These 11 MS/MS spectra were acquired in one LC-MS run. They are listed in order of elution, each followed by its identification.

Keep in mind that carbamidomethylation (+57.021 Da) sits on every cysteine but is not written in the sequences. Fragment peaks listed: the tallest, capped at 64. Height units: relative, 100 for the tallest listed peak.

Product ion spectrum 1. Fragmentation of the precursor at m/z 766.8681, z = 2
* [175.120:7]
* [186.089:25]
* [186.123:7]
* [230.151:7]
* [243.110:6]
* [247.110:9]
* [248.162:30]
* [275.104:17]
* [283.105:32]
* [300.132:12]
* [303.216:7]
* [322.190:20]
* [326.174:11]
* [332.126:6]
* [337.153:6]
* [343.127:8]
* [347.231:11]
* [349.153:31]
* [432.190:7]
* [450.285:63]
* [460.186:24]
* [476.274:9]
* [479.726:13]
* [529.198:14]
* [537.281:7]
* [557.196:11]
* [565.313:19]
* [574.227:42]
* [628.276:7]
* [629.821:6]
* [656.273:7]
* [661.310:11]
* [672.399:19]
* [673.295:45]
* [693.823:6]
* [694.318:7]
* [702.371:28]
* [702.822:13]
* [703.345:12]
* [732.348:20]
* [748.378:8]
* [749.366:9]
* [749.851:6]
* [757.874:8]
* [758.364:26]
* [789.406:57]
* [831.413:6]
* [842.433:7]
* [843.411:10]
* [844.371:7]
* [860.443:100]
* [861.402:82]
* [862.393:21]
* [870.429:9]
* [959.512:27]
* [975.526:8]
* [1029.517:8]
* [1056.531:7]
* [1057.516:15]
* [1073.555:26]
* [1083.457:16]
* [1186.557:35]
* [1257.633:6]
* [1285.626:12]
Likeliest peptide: (pyro)-QYGQNVASHDFRK - very strong, 99%
Mods: cyclisation to pyroglutamate on the N-terminus
Intensity explained: 56%
Marked peaks:
| m/z | ion |
|---|---|
| 186.089 | internal GQ |
| 243.110 | internal QN |
| 247.110 | a2+ |
| 275.104 | b2+ |
| 300.132 | internal GQN |
| 303.216 | y2+ |
| 332.126 | b3+ |
| 349.153 | internal YGQ |
| 432.190 | a4+ |
| 450.285 | y3+ |
| 460.186 | b4+ |
| 537.281 | y9++ |
| 565.313 | y4+ |
| 574.227 | b5+ |
| 629.821 | y11++ |
| 656.273 | b6-NH3+ |
| 673.295 | b6+ |
| 693.823 | b12++ |
| 702.371 | y5+ |
| 758.364 | p-NH3++ |
| 789.406 | y6+ |
| 842.433 | y7-H2O+ |
| 843.411 | y7-NH3+ |
| 860.443 | y7+ |
| 959.512 | y8+ |
| 1056.531 | y9-NH3+ |
| 1073.555 | y9+ |
| 1083.457 | b10+ |

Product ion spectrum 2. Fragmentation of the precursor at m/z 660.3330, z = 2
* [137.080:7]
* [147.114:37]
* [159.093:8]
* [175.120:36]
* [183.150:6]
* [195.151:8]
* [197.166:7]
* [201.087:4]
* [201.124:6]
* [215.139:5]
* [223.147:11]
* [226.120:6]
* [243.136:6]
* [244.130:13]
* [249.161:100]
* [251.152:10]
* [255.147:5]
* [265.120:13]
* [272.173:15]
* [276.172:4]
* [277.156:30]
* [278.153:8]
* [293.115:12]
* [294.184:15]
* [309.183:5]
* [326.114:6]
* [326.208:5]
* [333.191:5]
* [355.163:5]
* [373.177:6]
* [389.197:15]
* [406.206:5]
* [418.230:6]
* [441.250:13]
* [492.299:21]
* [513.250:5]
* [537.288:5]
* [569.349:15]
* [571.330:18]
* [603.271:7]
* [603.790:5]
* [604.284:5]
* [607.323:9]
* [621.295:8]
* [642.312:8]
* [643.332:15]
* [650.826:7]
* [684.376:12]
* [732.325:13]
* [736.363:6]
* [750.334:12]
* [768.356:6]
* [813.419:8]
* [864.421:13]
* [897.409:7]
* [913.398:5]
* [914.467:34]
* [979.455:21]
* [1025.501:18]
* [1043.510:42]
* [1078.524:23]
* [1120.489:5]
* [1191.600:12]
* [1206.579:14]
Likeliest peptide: LYETEDKFFK - very strong, 99%
Mods: none
Intensity explained: 49%
Marked peaks:
| m/z | ion |
|---|---|
| 147.114 | y1+ |
| 244.130 | internal DK |
| 249.161 | a2+ |
| 265.120 | internal YE-CO |
| 276.172 | y2-H2O+ |
| 277.156 | b2+ |
| 293.115 | internal YE |
| 294.184 | y2+ |
| 355.163 | internal EDK-H2O |
| 373.177 | internal EDK |
| 441.250 | y3+ |
| 513.250 | y8-H2O++ |
| 569.349 | y4+ |
| 603.790 | y9++ |
| 684.376 | y5+ |
| 813.419 | y6+ |
| 914.467 | y7+ |
| 1025.501 | y8-H2O+ |
| 1043.510 | y8+ |
| 1206.579 | y9+ |

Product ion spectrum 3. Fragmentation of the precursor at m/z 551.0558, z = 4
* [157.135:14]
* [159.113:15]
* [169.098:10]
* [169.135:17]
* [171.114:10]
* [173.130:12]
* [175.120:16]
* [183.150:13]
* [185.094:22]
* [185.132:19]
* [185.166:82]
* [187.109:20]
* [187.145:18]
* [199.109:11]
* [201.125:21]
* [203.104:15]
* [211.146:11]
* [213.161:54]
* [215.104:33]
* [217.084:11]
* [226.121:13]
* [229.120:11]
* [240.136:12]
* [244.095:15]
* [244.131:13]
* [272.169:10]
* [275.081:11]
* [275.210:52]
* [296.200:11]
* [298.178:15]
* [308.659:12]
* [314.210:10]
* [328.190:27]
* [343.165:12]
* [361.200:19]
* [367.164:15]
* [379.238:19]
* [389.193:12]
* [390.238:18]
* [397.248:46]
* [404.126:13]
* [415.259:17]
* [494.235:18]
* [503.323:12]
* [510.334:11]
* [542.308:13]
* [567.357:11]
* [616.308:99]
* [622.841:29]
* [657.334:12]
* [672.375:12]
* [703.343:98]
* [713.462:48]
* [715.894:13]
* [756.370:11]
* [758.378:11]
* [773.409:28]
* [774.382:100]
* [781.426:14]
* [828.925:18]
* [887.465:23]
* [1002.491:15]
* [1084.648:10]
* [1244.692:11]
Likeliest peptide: IVTTIQDSVCNEKPIIDKK - very strong, 99%
Mods: only the fixed ones
Intensity explained: 36%
Marked peaks:
| m/z | ion |
|---|---|
| 185.166 | a2+ |
| 187.109 | y3-NH3++ |
| 213.161 | b2+ |
| 275.210 | y2+ |
| 296.200 | b3-H2O+ |
| 314.210 | b3+ |
| 390.238 | y3+ |
| 397.248 | b4-H2O+ |
| 404.126 | internal CNE |
| 415.259 | b4+ |
| 503.323 | y4+ |
| 510.334 | b5-H2O+ |
| 567.357 | internal PIIDK |
| 622.841 | y10++ |
| 672.375 | y11++ |
| 713.462 | y6+ |
| 715.894 | y12++ |
| 773.409 | y13++ |
| 828.925 | y14-NH3++ |
| 1084.648 | y9+ |

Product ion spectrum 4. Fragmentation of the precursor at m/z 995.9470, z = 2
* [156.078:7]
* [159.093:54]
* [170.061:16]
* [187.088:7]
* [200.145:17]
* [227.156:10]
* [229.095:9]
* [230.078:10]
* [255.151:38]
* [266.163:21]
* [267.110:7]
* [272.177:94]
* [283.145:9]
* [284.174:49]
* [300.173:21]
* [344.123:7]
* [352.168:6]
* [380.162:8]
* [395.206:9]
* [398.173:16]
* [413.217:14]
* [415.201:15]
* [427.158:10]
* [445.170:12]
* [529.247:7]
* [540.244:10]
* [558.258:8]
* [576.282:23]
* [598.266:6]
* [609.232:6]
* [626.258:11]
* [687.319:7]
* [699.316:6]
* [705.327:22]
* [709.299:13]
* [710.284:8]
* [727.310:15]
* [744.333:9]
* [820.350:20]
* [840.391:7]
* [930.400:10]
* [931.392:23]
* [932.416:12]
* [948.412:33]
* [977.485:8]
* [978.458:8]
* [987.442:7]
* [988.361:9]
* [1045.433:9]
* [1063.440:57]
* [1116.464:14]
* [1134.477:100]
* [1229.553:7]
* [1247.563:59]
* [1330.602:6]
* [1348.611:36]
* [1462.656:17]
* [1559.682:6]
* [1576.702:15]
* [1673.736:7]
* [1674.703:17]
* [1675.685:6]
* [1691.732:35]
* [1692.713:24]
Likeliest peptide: WLDNNTLADQDEYEHK - very strong, 99%
Mods: none
Intensity explained: 76%
Marked peaks:
| m/z | ion |
|---|---|
| 159.093 | immonium W |
| 229.095 | internal NN |
| 230.078 | internal DN |
| 266.163 | y2-H2O+ |
| 267.110 | internal EH |
| 272.177 | a2+ |
| 284.174 | y2+ |
| 300.173 | b2+ |
| 344.123 | internal DNN |
| 395.206 | y3-H2O+ |
| 413.217 | y3+ |
| 415.201 | b3+ |
| 445.170 | internal DNNT |
| 529.247 | b4+ |
| 576.282 | y4+ |
| 626.258 | b5-NH3+ |
| 687.319 | y5-H2O+ |
| 705.327 | y5+ |
| 727.310 | b6-NH3+ |
| 744.333 | b6+ |
| 820.350 | y6+ |
| 840.391 | b7-NH3+ |
| 930.400 | y7-H2O+ |
| 931.392 | y7-NH3+ |
| 948.412 | y7+ |
| 987.442 | p-NH3++ |
| 1045.433 | y8-H2O+ |
| 1063.440 | y8+ |
| 1116.464 | y9-H2O+ |
| 1134.477 | y9+ |
| 1229.553 | y10-H2O+ |
| 1247.563 | y10+ |
| 1330.602 | y11-H2O+ |
| 1348.611 | y11+ |
| 1462.656 | y12+ |
| 1559.682 | y13-NH3+ |
| 1576.702 | y13+ |
| 1674.703 | y14-NH3+ |
| 1691.732 | y14+ |

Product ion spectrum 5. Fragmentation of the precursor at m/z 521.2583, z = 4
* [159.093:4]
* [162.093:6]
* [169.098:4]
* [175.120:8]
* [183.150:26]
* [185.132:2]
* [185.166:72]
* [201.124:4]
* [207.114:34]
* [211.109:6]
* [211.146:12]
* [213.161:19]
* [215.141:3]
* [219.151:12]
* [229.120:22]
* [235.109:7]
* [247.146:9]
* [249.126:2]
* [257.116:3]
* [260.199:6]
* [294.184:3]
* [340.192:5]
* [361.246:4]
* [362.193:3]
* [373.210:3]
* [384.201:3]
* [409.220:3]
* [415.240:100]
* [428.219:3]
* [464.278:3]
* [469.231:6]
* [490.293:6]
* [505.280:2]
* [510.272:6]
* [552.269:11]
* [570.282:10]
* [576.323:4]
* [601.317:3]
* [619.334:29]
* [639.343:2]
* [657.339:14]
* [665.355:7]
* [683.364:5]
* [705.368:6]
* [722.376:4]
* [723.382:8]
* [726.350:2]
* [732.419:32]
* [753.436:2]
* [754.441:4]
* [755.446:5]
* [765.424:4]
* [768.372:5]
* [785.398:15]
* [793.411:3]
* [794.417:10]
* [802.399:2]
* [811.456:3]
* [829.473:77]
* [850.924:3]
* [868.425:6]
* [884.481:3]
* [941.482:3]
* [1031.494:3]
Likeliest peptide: FSFPSKDNKYYEANMIK - strong, 90%
Mods: none
Intensity explained: 11%
Marked peaks:
| m/z | ion |
|---|---|
| 207.114 | a2+ |
| 235.109 | b2+ |
| 260.199 | y2+ |
| 505.280 | y4+ |
| 576.323 | y5+ |
| 705.368 | y6+ |
| 802.399 | y13++ |
| 850.924 | y14++ |
| 868.425 | y7+ |
| 1031.494 | y8+ |
Likely also present: LVPLEETIK/2 at m/z 521.32, with b2+ 213.161, y3+ 361.246, y4+ 490.293, y5+ 619.334, y6+ 732.419, y7+ 829.473

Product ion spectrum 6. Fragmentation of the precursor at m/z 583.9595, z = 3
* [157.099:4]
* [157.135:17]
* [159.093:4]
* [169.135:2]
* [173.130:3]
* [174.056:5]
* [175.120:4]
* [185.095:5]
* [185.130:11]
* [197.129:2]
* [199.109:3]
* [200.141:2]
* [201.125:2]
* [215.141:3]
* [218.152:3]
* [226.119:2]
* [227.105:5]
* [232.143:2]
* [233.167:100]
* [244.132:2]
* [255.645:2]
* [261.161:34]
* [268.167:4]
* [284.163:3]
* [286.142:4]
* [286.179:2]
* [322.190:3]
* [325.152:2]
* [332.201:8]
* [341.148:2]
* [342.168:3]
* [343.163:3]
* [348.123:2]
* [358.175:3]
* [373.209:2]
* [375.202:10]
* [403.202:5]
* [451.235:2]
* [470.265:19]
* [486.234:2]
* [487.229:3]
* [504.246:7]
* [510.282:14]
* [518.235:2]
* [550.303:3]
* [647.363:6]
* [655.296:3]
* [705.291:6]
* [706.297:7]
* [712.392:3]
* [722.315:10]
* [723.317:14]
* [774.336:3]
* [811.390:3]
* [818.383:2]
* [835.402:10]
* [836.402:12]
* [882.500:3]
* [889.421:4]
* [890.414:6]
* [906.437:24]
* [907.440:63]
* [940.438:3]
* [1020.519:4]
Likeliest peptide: SPVLGENIEWDPHTR - strong, 90%
Mods: none
Intensity explained: 8%
Marked peaks:
| m/z | ion |
|---|---|
| 157.099 | a2+ |
| 159.093 | immonium W |
| 175.120 | y1+ |
| 185.095 | b2+ |
| 255.645 | y4++ |
| 284.163 | b3+ |
| 510.282 | y4+ |
| 811.390 | y6+ |
| 940.438 | y7+ |

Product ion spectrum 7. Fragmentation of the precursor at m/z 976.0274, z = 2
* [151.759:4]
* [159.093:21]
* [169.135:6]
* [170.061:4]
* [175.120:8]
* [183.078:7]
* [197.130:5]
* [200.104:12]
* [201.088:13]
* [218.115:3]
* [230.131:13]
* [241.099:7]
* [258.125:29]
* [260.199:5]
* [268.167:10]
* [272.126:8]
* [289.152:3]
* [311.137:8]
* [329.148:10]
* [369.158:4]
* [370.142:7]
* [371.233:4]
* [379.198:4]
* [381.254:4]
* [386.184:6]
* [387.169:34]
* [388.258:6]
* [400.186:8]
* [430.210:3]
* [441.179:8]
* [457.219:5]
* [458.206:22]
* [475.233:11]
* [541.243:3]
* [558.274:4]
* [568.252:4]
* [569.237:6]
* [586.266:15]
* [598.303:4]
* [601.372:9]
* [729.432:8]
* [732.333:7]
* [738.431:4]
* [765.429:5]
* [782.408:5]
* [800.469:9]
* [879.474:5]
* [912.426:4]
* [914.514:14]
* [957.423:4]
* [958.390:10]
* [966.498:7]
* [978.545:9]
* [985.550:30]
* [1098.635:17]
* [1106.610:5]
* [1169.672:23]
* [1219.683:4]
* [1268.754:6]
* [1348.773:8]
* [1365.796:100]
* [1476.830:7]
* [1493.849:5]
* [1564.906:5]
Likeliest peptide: WAEAQPVAIANAQNVQLK - very strong, 99%
Mods: none
Intensity explained: 77%
Marked peaks:
| m/z | ion |
|---|---|
| 159.093 | immonium W |
| 169.135 | internal PV-CO |
| 183.078 | internal AE-H2O |
| 197.130 | internal PV |
| 200.104 | internal AQ |
| 201.088 | internal AE |
| 230.131 | a2+ |
| 258.125 | b2+ |
| 260.199 | y2+ |
| 268.167 | internal PVA |
| 272.126 | internal AEA |
| 311.137 | internal EAQ-H2O |
| 329.148 | internal EAQ |
| 369.158 | b3-H2O+ |
| 371.233 | y3-NH3+ |
| 381.254 | internal PVAI |
| 387.169 | b3+ |
| 388.258 | y3+ |
| 400.186 | internal AEAQ |
| 430.210 | a4+ |
| 458.206 | b4+ |
| 558.274 | a5+ |
| 568.252 | b5-H2O+ |
| 569.237 | b5-NH3+ |
| 586.266 | b5+ |
| 601.372 | y5+ |
| 729.432 | y6+ |
| 800.469 | y7+ |
| 914.514 | y8+ |
| 985.550 | y9+ |
| 1098.635 | y10+ |
| 1169.672 | y11+ |
| 1348.773 | y13-NH3+ |
| 1365.796 | y13+ |
| 1476.830 | y14-NH3+ |
| 1493.849 | y14+ |
| 1564.906 | y15+ |

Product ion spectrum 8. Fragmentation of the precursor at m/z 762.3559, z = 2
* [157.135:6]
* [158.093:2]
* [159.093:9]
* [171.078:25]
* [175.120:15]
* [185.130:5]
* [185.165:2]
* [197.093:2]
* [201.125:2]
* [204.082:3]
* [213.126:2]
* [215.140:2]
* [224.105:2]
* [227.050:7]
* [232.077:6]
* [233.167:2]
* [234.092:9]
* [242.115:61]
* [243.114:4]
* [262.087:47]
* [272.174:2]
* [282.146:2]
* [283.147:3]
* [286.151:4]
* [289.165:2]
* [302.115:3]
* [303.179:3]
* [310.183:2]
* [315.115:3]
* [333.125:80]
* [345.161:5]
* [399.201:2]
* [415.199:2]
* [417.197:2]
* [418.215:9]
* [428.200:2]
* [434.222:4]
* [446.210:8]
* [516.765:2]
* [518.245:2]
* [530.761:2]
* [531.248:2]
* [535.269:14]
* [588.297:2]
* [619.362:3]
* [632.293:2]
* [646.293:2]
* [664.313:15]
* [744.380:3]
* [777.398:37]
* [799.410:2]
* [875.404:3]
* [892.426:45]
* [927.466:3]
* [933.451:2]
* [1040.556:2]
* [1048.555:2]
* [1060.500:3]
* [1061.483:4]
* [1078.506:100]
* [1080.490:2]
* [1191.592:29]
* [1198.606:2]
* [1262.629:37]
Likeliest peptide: TCAIWDIETMQR - very strong, 99%
Mods: only the fixed ones
Intensity explained: 78%
Marked peaks:
| m/z | ion |
|---|---|
| 157.135 | internal AI-CO |
| 158.093 | y1-NH3+ |
| 159.093 | immonium W |
| 175.120 | y1+ |
| 185.130 | internal AI |
| 204.082 | internal CA-CO |
| 232.077 | internal CA |
| 234.092 | a2+ |
| 262.087 | b2+ |
| 286.151 | y2-NH3+ |
| 302.115 | internal WD |
| 303.179 | y2+ |
| 315.115 | b3-H2O+ |
| 333.125 | b3+ |
| 345.161 | internal CAI |
| 415.199 | internal IWD |
| 417.197 | y3-NH3+ |
| 418.215 | a4+ |
| 428.200 | b4-H2O+ |
| 434.222 | y3+ |
| 446.210 | b4+ |
| 518.245 | y4-NH3+ |
| 531.248 | y8-NH3++ |
| 535.269 | y4+ |
| 632.293 | b5+ |
| 664.313 | y5+ |
| 777.398 | y6+ |
| 875.404 | y7-NH3+ |
| 892.426 | y7+ |
| 1060.500 | y8-H2O+ |
| 1061.483 | y8-NH3+ |
| 1078.506 | y8+ |
| 1191.592 | y9+ |
| 1262.629 | y10+ |

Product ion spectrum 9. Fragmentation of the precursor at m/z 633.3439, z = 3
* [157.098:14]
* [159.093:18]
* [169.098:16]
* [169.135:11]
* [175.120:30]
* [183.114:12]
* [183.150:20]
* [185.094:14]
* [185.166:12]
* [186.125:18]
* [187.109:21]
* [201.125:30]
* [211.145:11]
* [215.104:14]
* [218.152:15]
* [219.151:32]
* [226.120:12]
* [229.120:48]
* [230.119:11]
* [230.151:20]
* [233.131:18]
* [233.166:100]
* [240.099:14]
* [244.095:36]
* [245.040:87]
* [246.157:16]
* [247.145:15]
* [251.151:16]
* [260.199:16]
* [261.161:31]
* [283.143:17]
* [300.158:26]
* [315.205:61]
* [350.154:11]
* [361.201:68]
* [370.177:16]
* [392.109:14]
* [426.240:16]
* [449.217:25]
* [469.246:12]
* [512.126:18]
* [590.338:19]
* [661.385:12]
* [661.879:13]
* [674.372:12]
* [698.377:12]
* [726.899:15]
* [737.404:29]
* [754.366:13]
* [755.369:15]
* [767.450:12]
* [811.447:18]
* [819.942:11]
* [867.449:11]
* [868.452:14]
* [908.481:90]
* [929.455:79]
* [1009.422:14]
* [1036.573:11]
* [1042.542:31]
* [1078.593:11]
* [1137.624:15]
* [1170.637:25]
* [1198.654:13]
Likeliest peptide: LNAFMALTKPHWIEAR - strong, 90%
Mods: none
Intensity explained: 15%
Marked peaks:
| m/z | ion |
|---|---|
| 159.093 | immonium W |
| 175.120 | y1+ |
| 246.157 | y2+ |
| 661.385 | y11++ |
| 674.372 | y5+ |
| 726.899 | y12++ |
| 908.481 | y7+ |
| 1036.573 | y8+ |
| 1137.624 | y9+ |

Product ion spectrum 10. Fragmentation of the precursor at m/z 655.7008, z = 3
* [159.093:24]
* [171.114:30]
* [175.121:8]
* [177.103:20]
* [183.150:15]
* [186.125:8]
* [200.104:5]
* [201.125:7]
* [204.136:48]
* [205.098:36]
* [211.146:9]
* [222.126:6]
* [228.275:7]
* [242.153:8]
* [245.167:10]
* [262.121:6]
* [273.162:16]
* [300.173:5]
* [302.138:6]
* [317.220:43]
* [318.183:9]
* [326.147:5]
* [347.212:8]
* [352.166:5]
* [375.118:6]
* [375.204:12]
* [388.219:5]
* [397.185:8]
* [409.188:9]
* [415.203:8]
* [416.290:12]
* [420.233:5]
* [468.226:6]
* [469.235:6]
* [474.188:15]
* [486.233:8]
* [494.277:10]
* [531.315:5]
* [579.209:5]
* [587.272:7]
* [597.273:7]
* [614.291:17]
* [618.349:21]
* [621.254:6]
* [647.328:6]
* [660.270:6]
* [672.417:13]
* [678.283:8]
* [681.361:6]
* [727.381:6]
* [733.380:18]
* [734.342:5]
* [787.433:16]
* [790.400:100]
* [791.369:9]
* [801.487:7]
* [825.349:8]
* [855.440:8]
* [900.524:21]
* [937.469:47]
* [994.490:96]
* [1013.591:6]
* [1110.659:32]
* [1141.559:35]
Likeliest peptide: AGGSAAAQLQPLLDNQIGLK - strong, 85%
Mods: none
Intensity explained: 21%
Marked peaks:
| m/z | ion |
|---|---|
| 317.220 | y3+ |
| 326.147 | b5-H2O+ |
| 397.185 | b6-H2O+ |
| 415.203 | b6+ |
| 468.226 | b7-H2O+ |
| 486.233 | b7+ |
| 597.273 | b8-NH3+ |
| 614.291 | b8+ |
| 672.417 | y6+ |
| 681.361 | internal PLLDNQ |
| 727.381 | b9+ |
| 787.433 | y7+ |
| 855.440 | b10+ |
| 900.524 | y8+ |
| 1013.591 | y9+ |
| 1110.659 | y10+ |
Likely also present: GIFGFGDSDVIGK/2 at m/z 656.33, with b2+ 171.114, y2+ 204.136, b3+ 318.183, b4+ 375.204, y4+ 416.290, y5+ 531.315, y6+ 618.349, y7+ 733.380, y8+ 790.400, y9+ 937.469, y10+ 994.490, y11+ 1141.559

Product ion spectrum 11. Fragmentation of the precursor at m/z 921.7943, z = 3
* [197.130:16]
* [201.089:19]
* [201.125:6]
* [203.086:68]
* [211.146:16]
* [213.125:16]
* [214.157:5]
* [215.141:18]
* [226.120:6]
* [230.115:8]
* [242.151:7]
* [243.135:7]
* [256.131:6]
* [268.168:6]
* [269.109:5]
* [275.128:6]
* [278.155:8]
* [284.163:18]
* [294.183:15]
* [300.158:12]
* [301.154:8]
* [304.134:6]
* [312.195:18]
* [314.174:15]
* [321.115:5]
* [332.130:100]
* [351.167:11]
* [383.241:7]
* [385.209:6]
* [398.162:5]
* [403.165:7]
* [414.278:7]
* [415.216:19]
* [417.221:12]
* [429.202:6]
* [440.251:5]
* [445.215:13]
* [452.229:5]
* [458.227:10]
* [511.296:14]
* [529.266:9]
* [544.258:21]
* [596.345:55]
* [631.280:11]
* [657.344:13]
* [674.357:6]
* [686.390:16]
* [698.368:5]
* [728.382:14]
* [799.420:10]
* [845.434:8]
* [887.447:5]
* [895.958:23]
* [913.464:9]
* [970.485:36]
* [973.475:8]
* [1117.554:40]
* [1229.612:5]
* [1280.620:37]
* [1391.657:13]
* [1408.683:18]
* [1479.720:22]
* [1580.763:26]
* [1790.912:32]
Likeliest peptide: MAEIADLTGAPITAQYFGNAAIEHMK - very strong, 99%
Mods: none
Intensity explained: 77%
Marked peaks:
| m/z | ion |
|---|---|
| 197.130 | internal LT-H2O |
| 201.089 | internal AE |
| 203.086 | b2+ |
| 211.146 | internal PI |
| 215.141 | internal LT |
| 226.120 | internal GAP |
| 230.115 | internal TGA |
| 243.135 | internal EI |
| 269.109 | internal HM |
| 278.155 | y2+ |
| 294.183 | internal PIT-H2O |
| 300.158 | internal IAD |
| 301.154 | internal TAQ |
| 304.134 | a3+ |
| 312.195 | internal PIT |
| 314.174 | internal AEI |
| 332.130 | b3+ |
| 385.209 | internal AEIA |
| 415.216 | y3+ |
| 417.221 | a4+ |
| 429.202 | internal EIAD |
| 445.215 | b4+ |
| 511.296 | internal PITAQ |
| 544.258 | y4+ |
| 631.280 | b6+ |
| 657.344 | y5+ |
| 674.357 | internal PITAQY |
| 728.382 | y6+ |
| 799.420 | y7+ |
| 887.447 | y16-NH3++ |
| 895.958 | y16++ |
| 913.464 | y8+ |
| 970.485 | y9+ |
| 973.475 | b10+ |
| 1117.554 | y10+ |
| 1280.620 | y11+ |
| 1391.657 | y12-NH3+ |
| 1408.683 | y12+ |
| 1479.720 | y13+ |
| 1580.763 | y14+ |
| 1790.912 | y16+ |

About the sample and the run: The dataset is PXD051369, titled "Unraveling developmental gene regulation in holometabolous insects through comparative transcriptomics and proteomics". The sample was taken from Bombyx mori. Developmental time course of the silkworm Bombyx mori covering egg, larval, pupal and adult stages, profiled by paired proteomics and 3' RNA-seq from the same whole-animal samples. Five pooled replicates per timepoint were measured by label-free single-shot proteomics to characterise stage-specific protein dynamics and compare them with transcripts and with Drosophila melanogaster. Recorded for this sample: material: whole animal; time: egg, freshly laid (white); stage: egg. The proteins underwent trypsin digestion. MS/MS on Orbitrap Exploris 480, fragmentation by HCD.